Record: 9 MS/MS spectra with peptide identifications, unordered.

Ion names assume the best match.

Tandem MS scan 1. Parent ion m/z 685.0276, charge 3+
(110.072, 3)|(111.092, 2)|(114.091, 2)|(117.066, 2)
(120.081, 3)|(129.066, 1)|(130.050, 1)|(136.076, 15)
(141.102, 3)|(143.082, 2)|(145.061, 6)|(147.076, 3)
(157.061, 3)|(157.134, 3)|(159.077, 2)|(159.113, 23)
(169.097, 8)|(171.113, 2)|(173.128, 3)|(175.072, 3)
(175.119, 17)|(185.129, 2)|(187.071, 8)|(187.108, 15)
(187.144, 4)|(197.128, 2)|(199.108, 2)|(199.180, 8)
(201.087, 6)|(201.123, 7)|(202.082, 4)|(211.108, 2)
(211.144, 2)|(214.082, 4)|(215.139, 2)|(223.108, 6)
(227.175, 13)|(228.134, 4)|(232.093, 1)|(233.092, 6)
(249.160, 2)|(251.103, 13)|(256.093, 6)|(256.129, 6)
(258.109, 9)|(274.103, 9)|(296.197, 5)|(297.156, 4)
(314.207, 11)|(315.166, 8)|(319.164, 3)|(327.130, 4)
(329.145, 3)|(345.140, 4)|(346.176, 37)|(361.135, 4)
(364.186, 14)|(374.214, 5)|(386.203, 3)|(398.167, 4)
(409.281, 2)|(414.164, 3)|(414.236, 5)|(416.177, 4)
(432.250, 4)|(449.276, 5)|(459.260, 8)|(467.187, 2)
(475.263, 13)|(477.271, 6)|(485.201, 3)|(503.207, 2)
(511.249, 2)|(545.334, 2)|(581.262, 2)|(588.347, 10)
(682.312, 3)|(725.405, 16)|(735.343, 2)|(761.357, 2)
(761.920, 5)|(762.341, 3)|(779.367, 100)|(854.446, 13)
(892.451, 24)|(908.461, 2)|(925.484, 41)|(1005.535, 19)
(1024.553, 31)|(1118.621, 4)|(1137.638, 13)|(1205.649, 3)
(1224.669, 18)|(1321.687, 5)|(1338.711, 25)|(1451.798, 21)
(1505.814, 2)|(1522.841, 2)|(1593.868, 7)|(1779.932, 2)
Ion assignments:
175.119  y1+
374.214  y3+
475.263  y4+
588.347  y5+
725.405  y6+
854.446  y7+
925.484  y8+
1024.553  y9+
1137.638  y10+
1224.669  y11+
1338.711  y12+
1451.798  y13+
1522.841  y14+
761.920  y14++
1593.868  y15+
1779.932  y17+
187.108  b2+
908.461  y8-NH3+
1321.687  y12-NH3+
1505.814  y14-NH3+
169.097  b2-H2O+
256.129  b3-H2O+
159.113  a2+
214.082  internal SSG-H2O
232.093  internal SSG
256.093  internal SGE-H2O
258.109  internal GEA
274.103  internal SGE
297.156  internal LNS-H2O
315.166  internal LNS
329.145  internal GEAA
345.140  internal SGEA
361.135  internal SSGE
386.203  internal ALNS
414.236  internal NSLV
110.072  Imm-H
ID: VSSGEAALNSLVAEHLTAQR - 99%

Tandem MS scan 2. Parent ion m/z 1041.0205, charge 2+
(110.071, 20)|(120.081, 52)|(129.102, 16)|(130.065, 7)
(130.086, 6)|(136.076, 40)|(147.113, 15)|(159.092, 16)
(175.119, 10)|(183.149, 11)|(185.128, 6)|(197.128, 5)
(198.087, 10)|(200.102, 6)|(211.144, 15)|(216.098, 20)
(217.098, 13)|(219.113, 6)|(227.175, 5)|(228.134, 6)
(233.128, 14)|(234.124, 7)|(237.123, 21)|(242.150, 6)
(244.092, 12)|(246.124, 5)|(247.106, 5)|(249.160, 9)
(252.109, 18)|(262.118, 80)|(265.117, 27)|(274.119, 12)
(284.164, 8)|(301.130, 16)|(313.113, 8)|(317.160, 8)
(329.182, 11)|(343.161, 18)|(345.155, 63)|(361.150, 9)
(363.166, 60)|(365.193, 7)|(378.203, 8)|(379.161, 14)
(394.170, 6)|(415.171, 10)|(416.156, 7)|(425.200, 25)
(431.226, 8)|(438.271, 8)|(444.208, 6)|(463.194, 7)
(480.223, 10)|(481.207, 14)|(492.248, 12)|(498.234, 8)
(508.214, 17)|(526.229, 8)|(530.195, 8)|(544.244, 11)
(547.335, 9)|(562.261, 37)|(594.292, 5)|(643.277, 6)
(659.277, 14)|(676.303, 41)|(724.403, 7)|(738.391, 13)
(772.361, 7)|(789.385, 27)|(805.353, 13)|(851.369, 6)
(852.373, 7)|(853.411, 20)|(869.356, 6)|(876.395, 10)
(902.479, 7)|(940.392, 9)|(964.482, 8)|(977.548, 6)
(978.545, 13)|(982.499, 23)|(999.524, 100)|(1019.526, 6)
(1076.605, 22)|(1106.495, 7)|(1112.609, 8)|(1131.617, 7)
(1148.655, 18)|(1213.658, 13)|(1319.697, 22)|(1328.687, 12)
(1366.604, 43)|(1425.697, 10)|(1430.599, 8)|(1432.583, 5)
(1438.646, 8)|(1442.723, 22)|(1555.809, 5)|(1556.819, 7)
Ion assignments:
147.113  y1+
425.200  y3+
562.261  y4+
676.303  y5+
789.385  y6+
902.479  y7+
999.524  y8+
1112.609  y9+
1213.658  y10+
1328.687  y11+
1442.723  y12+
1555.809  y13+
262.118  b2+
363.166  b3+
526.229  b4+
129.102  y1-H2O+
130.086  y1-NH3+
659.277  y5-NH3+
772.361  y6-NH3+
982.499  y8-NH3+
1425.697  y12-NH3+
345.155  b3-H2O+
508.214  b4-H2O+
234.124  a2+
498.234  a4+
183.149  internal LP-CO
198.087  internal NT-H2O
211.144  internal LP
216.098  internal NT
227.175  internal II
228.134  internal LN
237.123  internal TY-CO
247.106  internal TY-H2O
252.109  internal NH
265.117  internal TY
301.130  internal HY
343.161  internal LND
361.150  internal NTY-H2O
365.193  internal INH
378.203  internal TYL
379.161  internal NTY
415.171  internal NHY
416.156  internal HYD
438.271  internal PIIN
444.208  internal LNDT
492.248  internal NTYL
530.195  internal NHYD
738.391  internal PIINHY
110.071  Imm-H
120.081  Imm-F
136.076  Imm-Y
1556.819  y13+ isotope
ID: FNTYLNDTLPIINHYDK - 99%

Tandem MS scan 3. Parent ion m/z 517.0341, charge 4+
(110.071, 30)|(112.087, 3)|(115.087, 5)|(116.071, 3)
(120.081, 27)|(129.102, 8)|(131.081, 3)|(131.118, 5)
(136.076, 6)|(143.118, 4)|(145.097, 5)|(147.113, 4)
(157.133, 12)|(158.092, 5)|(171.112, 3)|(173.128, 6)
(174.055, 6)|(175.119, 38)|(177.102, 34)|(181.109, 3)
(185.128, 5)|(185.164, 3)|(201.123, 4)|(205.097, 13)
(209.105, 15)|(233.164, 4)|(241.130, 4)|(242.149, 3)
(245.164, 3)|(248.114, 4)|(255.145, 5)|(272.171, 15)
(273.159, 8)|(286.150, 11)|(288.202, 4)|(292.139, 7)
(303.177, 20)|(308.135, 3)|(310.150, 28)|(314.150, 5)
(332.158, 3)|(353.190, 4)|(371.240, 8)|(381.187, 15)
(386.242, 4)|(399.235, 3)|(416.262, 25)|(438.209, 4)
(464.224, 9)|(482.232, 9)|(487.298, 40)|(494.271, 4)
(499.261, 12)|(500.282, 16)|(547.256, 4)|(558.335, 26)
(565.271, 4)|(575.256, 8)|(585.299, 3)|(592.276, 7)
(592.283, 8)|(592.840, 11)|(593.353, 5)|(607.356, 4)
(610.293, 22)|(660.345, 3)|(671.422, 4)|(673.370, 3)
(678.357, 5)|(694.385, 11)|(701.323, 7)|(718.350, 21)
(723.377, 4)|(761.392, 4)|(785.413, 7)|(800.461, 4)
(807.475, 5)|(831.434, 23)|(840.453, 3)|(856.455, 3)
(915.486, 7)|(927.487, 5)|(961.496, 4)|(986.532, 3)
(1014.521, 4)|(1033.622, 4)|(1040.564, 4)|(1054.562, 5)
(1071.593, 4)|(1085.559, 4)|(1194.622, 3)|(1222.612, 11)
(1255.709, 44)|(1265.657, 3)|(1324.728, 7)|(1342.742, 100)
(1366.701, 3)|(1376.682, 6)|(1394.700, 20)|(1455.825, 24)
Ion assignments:
175.119  y1+
303.177  y2+
416.262  y3+
487.298  y4+
558.335  y5+
671.422  y6+
800.461  y7+
915.486  y8+
1071.593  y9+
592.840  y10++
1255.709  y11+
1342.742  y12+
1455.825  y13+
310.150  b3+
381.187  b4+
482.232  b5+
610.293  b6+
723.377  b7+
1265.657  b12+
1394.700  b13+
158.092  y1-NH3+
286.150  y2-NH3+
399.235  y3-NH3+
1054.562  y9-NH3+
1324.728  y12-H2O+
292.139  b3-H2O+
464.224  b5-H2O+
592.283  b6-H2O+
353.190  b7-H2O++
1376.682  b13-H2O+
145.097  a2+
1366.701  a13+
157.133  internal AL-CO
173.128  internal LS-CO
181.109  internal AH-CO
185.128  internal AL
201.123  internal LS
209.105  internal AH
242.149  internal QL
438.209  internal HATQ
110.071  Imm-H
112.087  Imm-R-NH3
ID: TAHATQLSALRDELAALQR - 99%

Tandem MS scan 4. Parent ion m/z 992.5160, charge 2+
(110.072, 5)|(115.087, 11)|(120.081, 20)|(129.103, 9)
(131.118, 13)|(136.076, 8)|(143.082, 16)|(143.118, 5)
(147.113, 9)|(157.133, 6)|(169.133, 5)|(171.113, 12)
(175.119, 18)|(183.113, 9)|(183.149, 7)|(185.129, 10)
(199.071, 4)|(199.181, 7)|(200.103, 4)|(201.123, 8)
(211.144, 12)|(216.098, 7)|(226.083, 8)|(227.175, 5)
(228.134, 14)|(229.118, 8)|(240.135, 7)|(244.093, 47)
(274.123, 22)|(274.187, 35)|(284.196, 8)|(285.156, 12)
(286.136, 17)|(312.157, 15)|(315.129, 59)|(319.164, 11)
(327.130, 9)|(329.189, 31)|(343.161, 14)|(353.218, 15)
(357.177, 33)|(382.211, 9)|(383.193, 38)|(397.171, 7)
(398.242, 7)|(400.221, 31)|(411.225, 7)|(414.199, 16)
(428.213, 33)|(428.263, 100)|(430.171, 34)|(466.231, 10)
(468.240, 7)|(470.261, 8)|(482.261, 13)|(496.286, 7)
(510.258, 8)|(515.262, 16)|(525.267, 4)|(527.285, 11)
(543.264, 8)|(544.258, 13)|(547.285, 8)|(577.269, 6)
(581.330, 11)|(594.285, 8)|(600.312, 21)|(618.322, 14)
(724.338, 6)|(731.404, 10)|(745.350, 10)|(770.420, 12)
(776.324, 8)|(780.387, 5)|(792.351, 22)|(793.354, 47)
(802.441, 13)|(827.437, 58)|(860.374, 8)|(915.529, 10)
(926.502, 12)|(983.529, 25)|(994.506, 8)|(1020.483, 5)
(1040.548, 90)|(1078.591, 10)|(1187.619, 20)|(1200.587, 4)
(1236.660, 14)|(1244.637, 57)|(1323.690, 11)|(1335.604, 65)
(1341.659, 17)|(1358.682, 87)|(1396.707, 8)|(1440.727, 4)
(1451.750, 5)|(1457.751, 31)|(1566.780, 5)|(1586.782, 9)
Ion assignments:
175.119  y1+
329.189  y3+
428.263  y4+
600.312  y6+
770.420  y8+
827.437  y9+
926.502  y10+
983.529  y11+
1040.548  y12+
1187.619  y13+
1244.637  y14+
1358.682  y15+
1457.751  y16+
1586.782  y17+
171.113  b2+
284.196  b3+
398.242  b4+
527.285  b5+
1341.659  y15-NH3+
1440.727  y16-NH3+
510.258  b5-NH3+
780.387  b8-NH3+
143.118  a2+
228.134  internal GGI
285.156  internal GLN
343.161  internal NEV
357.177  internal LNE
414.199  internal GLNE
120.081  Imm-F
ID: LGLNEVNGFGGVGGIGDVGPR - 99%

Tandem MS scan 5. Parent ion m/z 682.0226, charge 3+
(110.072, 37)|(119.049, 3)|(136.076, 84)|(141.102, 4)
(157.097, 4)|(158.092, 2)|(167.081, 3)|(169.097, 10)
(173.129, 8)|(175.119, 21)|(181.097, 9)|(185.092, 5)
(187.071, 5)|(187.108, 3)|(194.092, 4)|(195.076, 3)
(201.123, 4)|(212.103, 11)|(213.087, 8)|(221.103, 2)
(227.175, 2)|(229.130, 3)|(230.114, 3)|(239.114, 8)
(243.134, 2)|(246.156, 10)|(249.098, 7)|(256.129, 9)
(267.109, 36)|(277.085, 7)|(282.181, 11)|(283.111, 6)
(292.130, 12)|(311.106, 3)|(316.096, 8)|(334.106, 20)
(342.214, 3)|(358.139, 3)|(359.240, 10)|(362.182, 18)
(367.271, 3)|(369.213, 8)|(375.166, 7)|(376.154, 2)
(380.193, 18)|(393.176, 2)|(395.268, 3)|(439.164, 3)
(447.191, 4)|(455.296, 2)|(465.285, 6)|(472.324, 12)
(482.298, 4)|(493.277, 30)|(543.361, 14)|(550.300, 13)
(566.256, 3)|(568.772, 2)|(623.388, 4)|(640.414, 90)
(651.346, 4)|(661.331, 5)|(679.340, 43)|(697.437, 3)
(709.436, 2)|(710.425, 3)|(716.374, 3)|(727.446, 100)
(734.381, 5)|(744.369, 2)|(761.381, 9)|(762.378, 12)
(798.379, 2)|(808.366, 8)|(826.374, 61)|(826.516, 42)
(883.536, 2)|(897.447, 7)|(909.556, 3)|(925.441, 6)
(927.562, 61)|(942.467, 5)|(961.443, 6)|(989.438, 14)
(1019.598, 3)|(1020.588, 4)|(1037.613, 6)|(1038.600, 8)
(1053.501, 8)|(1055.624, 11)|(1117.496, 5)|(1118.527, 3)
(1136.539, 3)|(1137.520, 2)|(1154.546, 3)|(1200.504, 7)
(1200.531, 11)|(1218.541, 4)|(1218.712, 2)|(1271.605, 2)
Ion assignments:
175.119  y1+
246.156  y2+
359.240  y3+
472.324  y4+
543.361  y5+
640.414  y6+
727.446  y7+
826.516  y8+
927.562  y9+
1055.624  y10+
267.109  b2+
380.193  b3+
493.277  b4+
550.300  b5+
679.340  b6+
826.374  b7+
989.438  b8+
1117.496  b9+
1218.541  b10+
158.092  y1-NH3+
229.130  y2-NH3+
342.214  y3-NH3+
455.296  y4-NH3+
623.388  y6-NH3+
709.436  y7-H2O+
710.425  y7-NH3+
909.556  y9-H2O+
1037.613  y10-H2O+
1038.600  y10-NH3+
249.098  b2-H2O+
362.182  b3-H2O+
661.331  b6-H2O+
762.378  b7-CH4SO+
808.366  b7-H2O+
925.441  b8-CH4SO+
1053.501  b9-CH4SO+
1154.546  b10-CH4SO+
1200.531  b10-H2O+
239.114  a2+
465.285  a4+
651.346  a6+
798.379  a7+
961.443  a8+
141.102  internal PA-CO
157.097  internal SP-CO
167.081  internal SP-H2O
169.097  internal PA
173.129  internal TV-CO
185.092  internal SP
187.071  internal GE
187.108  internal VS
201.123  internal TV
212.103  internal QT-H2O
227.175  internal LL
230.114  internal QT
243.134  internal EL
256.129  internal SPA
277.085  internal EM(+15.99)
282.181  internal PAL
283.111  internal M(+15.99)Y-CO
292.130  internal YQ
311.106  internal M(+15.99)Y
316.096  internal GEM(+15.99)-H2O
334.106  internal GEM(+15.99)
369.213  internal SPAL
375.166  internal YQT-H2O
393.176  internal YQT
395.268  internal PALI
439.164  internal M(+15.99)YQ
447.191  internal LGEM(+15.99)
110.072  Imm-H
136.076  Imm-Y
ID: HELLGEM(+15.99)YQTVSPALIAR - 99%

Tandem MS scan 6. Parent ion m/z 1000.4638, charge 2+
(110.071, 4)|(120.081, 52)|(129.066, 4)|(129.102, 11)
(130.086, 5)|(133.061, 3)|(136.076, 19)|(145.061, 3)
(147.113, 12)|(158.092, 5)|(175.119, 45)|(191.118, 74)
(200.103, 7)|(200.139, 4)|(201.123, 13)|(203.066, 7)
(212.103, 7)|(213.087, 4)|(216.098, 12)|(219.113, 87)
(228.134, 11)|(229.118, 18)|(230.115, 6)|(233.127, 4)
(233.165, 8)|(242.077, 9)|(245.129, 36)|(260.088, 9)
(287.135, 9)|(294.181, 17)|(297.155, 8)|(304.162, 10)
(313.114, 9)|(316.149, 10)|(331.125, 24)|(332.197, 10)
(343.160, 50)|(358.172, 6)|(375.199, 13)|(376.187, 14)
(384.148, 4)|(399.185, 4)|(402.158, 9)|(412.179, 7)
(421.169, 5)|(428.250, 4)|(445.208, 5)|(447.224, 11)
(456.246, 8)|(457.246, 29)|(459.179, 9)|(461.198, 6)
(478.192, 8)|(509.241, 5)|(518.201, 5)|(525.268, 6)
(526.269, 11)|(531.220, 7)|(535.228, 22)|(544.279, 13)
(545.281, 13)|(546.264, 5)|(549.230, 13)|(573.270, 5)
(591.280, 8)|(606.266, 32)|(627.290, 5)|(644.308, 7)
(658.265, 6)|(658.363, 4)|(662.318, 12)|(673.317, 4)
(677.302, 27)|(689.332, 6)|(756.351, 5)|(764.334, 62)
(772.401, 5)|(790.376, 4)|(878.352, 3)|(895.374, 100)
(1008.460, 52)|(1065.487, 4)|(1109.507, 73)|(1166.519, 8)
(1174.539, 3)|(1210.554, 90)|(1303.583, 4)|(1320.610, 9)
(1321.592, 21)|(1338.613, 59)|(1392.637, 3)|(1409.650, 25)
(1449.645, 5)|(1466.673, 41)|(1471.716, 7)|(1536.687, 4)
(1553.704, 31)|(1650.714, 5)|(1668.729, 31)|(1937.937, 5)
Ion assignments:
175.119  y1+
304.162  y2+
375.199  y3+
535.228  y4+
606.266  y5+
677.302  y6+
764.334  y7+
895.374  y8+
1008.460  y9+
1109.507  y10+
1210.554  y11+
1338.613  y12+
1409.650  y13+
1466.673  y14+
1553.704  y15+
1668.729  y16+
219.113  b2+
332.197  b3+
447.224  b4+
591.280  b6+
662.318  b7+
790.376  b8+
158.092  y1-NH3+
287.135  y2-NH3+
358.172  y3-NH3+
518.201  y4-NH3+
878.352  y8-NH3+
1320.610  y12-H2O+
1321.592  y12-NH3+
1449.645  y14-NH3+
1536.687  y15-NH3+
1650.714  y16-H2O+
573.270  b6-H2O+
644.308  b7-H2O+
191.118  a2+
129.066  internal GA
145.061  internal SG
200.103  internal AQ
201.123  internal ID-CO
203.066  internal DS
212.103  internal QT-H2O
216.098  internal SGA
229.118  internal ID
230.115  internal QT
242.077  internal DSG-H2O
260.088  internal DSG
316.149  internal IDS
331.125  internal DSGA
376.187  internal FID
120.081  Imm-F
ID: AFIDSGAQTTIMSAAC(+57.02)AER - 99%

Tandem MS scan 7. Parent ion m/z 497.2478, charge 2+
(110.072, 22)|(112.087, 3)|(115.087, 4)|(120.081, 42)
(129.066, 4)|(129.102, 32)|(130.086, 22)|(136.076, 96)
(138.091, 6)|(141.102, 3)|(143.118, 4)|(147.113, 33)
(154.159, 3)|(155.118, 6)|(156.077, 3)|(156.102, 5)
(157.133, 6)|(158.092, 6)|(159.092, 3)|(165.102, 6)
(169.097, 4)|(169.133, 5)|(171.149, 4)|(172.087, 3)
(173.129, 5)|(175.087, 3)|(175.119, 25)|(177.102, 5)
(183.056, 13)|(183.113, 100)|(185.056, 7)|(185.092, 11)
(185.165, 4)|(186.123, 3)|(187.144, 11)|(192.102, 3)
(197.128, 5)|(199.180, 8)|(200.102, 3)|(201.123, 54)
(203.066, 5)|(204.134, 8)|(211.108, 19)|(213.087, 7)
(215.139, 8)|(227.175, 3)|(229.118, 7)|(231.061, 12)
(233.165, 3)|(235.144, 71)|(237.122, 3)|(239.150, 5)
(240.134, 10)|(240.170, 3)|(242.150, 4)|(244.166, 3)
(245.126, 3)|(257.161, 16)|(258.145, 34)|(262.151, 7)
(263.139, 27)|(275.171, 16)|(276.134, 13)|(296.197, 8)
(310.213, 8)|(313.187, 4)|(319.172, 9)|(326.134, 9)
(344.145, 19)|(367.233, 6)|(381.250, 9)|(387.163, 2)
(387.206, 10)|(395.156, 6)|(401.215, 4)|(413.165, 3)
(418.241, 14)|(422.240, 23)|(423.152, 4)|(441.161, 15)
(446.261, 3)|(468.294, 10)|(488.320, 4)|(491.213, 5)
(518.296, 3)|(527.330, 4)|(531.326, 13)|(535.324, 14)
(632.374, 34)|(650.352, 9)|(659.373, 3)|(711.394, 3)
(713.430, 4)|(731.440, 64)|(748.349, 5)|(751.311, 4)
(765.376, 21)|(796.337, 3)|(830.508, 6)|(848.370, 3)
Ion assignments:
147.113  y1+
275.171  y2+
422.240  y3+
535.324  y4+
650.352  y5+
765.376  y6+
229.118  b2+
344.145  b3+
129.102  y1-H2O+
130.086  y1-NH3+
257.161  y2-H2O+
258.145  y2-NH3+
518.296  y4-NH3+
748.349  y6-NH3+
211.108  b2-H2O+
326.134  b3-H2O+
441.161  b4-H2O+
201.123  a2+
491.213  internal DDLF
120.081  Imm-F
ID: EVDDLFQK - 99%

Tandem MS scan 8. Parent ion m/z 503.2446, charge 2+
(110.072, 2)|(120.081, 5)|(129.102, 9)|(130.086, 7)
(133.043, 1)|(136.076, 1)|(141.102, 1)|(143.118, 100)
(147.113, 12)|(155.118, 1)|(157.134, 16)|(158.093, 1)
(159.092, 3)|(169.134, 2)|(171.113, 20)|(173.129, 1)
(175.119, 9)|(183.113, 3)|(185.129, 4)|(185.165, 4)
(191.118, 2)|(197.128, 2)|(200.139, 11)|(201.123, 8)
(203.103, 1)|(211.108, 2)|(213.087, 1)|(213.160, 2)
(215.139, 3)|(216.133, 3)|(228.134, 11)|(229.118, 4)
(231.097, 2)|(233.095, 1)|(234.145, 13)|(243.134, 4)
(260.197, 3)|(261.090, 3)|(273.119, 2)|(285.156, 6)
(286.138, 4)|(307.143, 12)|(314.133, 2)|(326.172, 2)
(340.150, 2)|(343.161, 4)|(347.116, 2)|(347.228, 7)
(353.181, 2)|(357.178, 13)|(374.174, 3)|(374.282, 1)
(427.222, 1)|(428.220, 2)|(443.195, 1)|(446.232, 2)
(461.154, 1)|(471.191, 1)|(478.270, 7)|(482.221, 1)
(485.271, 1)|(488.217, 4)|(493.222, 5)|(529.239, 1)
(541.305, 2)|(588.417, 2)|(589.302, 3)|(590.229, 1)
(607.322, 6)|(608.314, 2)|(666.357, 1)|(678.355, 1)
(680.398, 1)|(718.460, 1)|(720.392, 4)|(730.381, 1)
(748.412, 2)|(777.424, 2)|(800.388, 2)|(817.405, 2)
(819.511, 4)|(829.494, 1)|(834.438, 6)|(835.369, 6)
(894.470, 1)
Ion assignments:
147.113  y1+
307.143  y2+
493.222  y3+
835.369  y6+
171.113  b2+
286.138  b3+
129.102  y1-H2O+
130.086  y1-NH3+
143.118  a2+
200.139  internal LN-CO
201.123  internal LD-CO
228.134  internal LN
229.118  internal LD
343.161  internal DLN
347.116  internal WC(+57.02)
529.239  internal DLNW
133.043  Imm-C(cam)
159.092  Imm-W
ID: GLDLNWC(+57.02)K - 85%

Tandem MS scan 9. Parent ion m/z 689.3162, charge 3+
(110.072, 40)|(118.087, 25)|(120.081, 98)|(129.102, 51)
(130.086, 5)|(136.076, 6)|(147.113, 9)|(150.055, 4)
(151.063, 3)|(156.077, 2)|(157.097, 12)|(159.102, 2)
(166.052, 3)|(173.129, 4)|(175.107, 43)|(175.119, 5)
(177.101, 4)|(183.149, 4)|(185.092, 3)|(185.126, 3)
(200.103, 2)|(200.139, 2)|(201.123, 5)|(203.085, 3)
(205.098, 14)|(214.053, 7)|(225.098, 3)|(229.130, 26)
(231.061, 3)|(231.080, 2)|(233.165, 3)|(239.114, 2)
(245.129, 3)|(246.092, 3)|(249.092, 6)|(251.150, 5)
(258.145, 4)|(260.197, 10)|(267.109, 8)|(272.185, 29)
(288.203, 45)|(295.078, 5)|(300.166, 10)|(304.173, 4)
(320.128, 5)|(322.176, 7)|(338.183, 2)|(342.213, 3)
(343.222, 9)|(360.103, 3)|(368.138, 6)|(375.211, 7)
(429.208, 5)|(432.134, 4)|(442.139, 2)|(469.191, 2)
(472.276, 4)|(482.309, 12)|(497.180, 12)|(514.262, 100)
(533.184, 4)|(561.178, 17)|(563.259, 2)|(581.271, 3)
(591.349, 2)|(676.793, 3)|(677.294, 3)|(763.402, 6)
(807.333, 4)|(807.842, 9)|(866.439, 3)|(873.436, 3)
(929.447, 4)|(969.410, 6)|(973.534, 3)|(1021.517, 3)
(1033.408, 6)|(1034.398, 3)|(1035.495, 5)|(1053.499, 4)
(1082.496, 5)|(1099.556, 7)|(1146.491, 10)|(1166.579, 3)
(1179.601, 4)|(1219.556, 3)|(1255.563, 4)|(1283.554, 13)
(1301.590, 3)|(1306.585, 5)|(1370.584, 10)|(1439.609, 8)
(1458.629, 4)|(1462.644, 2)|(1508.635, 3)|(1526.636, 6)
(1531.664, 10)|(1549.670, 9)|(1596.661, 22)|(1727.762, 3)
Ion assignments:
118.087  y1+
175.107  y2+
322.176  y3+
295.078  b2+
432.134  b3+
561.178  b4+
1033.408  b8+
1146.491  b9+
1283.554  b10+
1370.584  b11+
157.097  y2-H2O+
231.080  b2-CH4SO+
368.138  b3-CH4SO+
497.180  b4-CH4SO+
969.410  b8-CH4SO+
1082.496  b9-CH4SO+
1219.556  b10-CH4SO+
1306.585  b11-CH4SO+
676.793  b11-H2O++
1439.609  b12-H2O+
1526.636  b13-H2O+
807.333  b14-H2O++
533.184  a4+
1255.563  a10+
338.183  internal LHS
110.072  Imm-H
120.081  Imm-F
677.294  b11-H2O++ isotope
ID: M(+15.99)M(+15.99)HEPFLDLHSSSSLFGV - 99%

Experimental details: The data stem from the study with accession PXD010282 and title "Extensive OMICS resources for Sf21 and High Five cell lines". Species in the dataset: Spodoptera frugiperda and Trichoplusia ni. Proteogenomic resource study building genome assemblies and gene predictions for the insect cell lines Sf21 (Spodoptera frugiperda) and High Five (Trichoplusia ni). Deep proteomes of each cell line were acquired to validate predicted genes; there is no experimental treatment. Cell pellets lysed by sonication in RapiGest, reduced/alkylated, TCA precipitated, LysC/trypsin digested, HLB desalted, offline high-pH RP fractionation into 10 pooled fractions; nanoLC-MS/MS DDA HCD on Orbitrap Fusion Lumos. Cleavage enzyme: trypsin. Charge deconvolution was applied to those fragments whose charge was readable.